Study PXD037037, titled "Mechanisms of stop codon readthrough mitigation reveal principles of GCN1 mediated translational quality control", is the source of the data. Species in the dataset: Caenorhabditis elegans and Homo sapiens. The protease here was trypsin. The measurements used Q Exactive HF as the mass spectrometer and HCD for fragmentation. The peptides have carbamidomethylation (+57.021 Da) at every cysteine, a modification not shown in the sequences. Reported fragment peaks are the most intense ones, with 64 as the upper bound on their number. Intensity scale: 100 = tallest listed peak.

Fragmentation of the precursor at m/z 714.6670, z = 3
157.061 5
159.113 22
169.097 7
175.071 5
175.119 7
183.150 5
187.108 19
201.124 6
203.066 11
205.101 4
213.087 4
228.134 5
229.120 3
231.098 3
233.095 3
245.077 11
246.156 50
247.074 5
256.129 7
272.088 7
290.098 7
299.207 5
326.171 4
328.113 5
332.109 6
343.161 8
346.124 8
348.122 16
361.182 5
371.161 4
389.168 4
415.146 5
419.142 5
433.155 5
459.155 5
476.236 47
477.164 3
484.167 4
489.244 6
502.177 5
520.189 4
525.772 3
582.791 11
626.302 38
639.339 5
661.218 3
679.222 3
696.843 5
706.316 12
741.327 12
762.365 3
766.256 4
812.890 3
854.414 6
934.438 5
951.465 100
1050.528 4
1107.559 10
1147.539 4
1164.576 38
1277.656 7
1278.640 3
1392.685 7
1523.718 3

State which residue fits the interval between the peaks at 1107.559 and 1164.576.
The residue matching the gap of 57.017 is glycine (G), residue mass 57.021.

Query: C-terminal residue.
It is arginine (R).

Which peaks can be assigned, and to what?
{"internal SS-H2O": 157.061, "a2": 159.113, "b2-H2O": 169.097, "internal SS": 175.071, "y1": 175.119, "b2": 187.108, "internal DI-CO": 201.124, "internal SD": 203.066, "internal TM-CO": 205.101, "internal ET-H2O": 213.087, "internal IGG": 228.134, "internal DI": 229.120, "internal ET": 231.098, "internal TM": 233.095, "internal DE": 245.077, "y2": 246.156, "internal MD": 247.074, "b3-H2O": 256.129, "internal SSD-H2O": 272.088, "internal SSD": 290.098, "internal PLD": 326.171, "internal DET-H2O": 328.113, "internal SDE": 332.109, "internal DIGG": 343.161, "internal DET": 346.124, "internal TMD": 348.122, "y3": 361.182, "y6^2": 371.161, "b4": 389.168, "internal SSDE": 419.142, "internal SDET": 433.155, "y8^2": 476.236, "internal DETM": 477.164, "y4": 489.244, "y9^2": 525.772, "y11^2": 582.791, "y5": 626.302, "y12^2": 639.339, "y13^2": 696.843, "internal PLDHQD": 706.316, "y6": 741.327, "y14^2": 762.365, "y15^2": 812.890, "y7": 854.414, "y8-NH3": 934.438, "y8": 951.465, "y9": 1050.528, "y10": 1107.559, "y11-NH3": 1147.539, "y11": 1164.576, "y12": 1277.656, "y13": 1392.685, "y14": 1523.718}

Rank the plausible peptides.
  VSSDETMDIGGVPLDHQDAR - almost certain, 99%

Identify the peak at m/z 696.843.
That's y13^2 at m/z 696.843, in other words the last 13 residues (DIGGVPLDHQDAR), charge 2+.

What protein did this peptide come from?
NADH dehydrogenase [ubiquinone] iron-sulfur protein 4, mitochondrial (lpd-5, Q9N4L8, Caenorhabditis elegans), residues 55 to 74.